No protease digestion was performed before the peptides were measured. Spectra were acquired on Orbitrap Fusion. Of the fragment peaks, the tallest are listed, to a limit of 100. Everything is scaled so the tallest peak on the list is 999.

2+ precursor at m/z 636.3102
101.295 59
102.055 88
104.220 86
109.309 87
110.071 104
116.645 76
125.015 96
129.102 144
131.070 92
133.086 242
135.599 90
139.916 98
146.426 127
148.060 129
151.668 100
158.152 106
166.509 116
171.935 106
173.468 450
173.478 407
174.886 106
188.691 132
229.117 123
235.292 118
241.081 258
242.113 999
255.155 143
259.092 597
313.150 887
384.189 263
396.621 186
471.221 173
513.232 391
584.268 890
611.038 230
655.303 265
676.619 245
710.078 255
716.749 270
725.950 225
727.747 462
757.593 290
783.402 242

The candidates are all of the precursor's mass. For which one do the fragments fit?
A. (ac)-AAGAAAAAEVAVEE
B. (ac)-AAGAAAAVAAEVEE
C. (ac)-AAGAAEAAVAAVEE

C.

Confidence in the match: 0.99
Fragment assignments: 242.113 [b(3)] | 584.268 [b(7)] | 313.150 [b(4)] | 259.092 [y(2)-H2O] | 513.232 [b(6)] | 655.303 [b(8)] | 384.189 [b(5)] | 148.060 [y(1)] | 229.117 [internal VE] | 102.055 [Imm-E]